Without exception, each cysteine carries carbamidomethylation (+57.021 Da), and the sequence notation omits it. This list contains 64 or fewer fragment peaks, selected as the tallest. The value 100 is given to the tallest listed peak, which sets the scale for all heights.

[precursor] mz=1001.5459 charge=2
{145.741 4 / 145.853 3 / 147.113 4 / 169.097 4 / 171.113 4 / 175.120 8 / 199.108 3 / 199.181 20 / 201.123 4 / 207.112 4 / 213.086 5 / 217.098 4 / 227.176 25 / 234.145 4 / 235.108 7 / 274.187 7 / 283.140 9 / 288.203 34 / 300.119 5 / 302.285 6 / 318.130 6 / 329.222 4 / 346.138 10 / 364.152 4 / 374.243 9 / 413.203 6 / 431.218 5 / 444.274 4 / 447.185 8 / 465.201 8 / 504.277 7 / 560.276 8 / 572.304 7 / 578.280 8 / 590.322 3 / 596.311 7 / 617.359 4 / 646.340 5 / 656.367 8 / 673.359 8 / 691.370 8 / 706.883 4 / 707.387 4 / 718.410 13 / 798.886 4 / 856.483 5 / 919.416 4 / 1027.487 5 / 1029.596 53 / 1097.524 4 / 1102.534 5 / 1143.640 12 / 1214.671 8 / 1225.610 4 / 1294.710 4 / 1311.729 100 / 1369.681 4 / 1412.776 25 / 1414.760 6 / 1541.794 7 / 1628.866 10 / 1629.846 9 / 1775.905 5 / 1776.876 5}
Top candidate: LIFSETPANPTLTLTDIR (0.99)
Molecular formula: C90H148N22O29
Monoisotopic mass: 2001.0783 Da
Cleavages seen: 13 of 17
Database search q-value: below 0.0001
Organism: Ectocarpus siliculosus
Neutral mass: 2001.077 Da
Order not fixed by the main ion series: P10-L12, T15-D16
Fragment matches:
1311.729 y12+
1029.596 y9+
288.203 y2+
227.176 b2+
1412.776 y13+
199.181 a2+
718.410 y6+
1143.640 y10+
346.138 int FSE-H2O
1628.866 y15+
283.140 int PAN
374.243 b3+
175.120 y1+
465.201 int FSET
1214.671 y11+
673.359 b6-H2O+
656.367 y12++
691.370 b6+
572.304 b5-H2O+
235.108 int FS
1541.794 y14+
504.277 y4+
318.130 int SET
1775.905 y16+
300.119 int SET-H2O
617.359 y5+
364.152 int FSE
1294.710 y12-NH3+
217.098 int FS-H2O
171.113 int TP-CO
707.387 y13++ isotope
169.097 int PA
207.112 int FS-CO
706.883 y13++
590.322 b5+
199.108 int TP

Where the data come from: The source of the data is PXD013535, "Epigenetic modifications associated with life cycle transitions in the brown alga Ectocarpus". The sample was sourced from Ectocarpus siliculosus. Recorded for this sample: strain: Ec32; material: histones from isolated nuclei; extract: acid-extracted histones, SDS-PAGE gel band, protease digest. Enzyme used for proteolysis: trypsin. Measured on Q Exactive HF-X (HCD).